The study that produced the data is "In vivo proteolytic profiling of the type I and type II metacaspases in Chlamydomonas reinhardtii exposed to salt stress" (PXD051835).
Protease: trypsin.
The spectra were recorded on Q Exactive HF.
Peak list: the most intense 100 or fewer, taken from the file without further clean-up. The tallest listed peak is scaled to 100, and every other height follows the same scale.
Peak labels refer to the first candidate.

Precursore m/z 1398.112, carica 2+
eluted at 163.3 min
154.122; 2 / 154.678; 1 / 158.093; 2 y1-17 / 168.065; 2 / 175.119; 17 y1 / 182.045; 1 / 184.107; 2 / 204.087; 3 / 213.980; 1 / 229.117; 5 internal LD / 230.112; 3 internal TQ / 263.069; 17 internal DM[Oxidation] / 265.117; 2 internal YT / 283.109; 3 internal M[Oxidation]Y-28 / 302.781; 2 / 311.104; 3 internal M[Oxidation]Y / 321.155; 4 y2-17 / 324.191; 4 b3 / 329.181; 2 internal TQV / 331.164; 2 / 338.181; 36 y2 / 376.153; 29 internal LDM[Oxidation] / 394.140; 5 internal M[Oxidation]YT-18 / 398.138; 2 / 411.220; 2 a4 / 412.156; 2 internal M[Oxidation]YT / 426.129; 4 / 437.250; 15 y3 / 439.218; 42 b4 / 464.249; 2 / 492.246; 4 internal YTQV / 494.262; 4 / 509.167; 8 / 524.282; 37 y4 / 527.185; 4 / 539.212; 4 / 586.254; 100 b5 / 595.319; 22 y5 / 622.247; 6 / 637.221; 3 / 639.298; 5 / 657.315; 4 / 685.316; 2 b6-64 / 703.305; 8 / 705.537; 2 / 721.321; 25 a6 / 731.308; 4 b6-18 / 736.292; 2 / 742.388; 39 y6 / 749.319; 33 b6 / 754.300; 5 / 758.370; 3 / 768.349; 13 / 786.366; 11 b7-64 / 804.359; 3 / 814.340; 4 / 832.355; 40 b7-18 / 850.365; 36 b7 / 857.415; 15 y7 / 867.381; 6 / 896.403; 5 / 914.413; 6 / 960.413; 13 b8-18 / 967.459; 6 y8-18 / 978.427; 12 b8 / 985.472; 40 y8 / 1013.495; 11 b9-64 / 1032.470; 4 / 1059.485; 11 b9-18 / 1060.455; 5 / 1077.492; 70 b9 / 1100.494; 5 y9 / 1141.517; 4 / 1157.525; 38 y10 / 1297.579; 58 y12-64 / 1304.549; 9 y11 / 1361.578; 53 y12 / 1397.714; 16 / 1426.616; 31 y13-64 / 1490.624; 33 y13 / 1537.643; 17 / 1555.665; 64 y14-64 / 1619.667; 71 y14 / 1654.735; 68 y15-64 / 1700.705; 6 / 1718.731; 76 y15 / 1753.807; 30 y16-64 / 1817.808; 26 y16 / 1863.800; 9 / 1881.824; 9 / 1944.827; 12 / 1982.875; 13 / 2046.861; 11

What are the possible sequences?
[Gln->pyro-Glu]-QVLDM[Oxidation]YTQVVEEGM[Oxidation]GDQDFASVYR [0.99]